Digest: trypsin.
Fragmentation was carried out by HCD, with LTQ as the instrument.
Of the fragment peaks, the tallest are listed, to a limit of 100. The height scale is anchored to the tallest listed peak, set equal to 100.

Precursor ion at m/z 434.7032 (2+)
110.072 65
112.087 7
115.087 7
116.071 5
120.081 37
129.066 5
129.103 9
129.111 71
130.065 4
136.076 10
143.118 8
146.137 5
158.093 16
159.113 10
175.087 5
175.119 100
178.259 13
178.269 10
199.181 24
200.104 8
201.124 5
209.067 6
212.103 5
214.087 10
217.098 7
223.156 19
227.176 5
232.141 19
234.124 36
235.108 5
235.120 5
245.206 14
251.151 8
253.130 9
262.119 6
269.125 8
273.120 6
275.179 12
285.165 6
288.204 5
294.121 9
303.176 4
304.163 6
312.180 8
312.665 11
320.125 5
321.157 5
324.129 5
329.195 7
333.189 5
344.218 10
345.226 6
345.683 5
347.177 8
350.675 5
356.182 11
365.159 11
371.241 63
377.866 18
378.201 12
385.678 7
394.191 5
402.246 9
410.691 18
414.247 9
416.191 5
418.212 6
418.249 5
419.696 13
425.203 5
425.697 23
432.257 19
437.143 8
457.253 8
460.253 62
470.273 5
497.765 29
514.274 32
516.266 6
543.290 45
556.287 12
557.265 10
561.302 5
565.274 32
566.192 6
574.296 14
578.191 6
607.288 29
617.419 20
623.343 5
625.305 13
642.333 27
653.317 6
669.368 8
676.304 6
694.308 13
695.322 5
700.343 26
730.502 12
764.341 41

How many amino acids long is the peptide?
7 residues.

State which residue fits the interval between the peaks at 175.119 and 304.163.
Spacing 129.044 -> glutamate (E), residue mass 129.043.

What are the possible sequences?
NFM(+15.99)GVER
Match confidence: fairly confident, 90%

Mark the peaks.
175.119: y1
304.163: y2
460.253: y4
607.288: y5
262.119: b2
158.093: y1-NH3
543.290: y5-CH4SO
234.124: a2
425.697: prec-H2O²⁺
112.087: immonium R-NH3
120.081: immonium F

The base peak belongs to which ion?
m/z 175.119 is labelled y1, which refers to the last residue (R), charge 1+.

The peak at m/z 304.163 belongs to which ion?
mz=304.163; ion=y2; description=the last 2 residues (ER), charge 1+

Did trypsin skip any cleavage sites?
None were missed.

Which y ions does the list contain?
y1, y2, y4 and y5.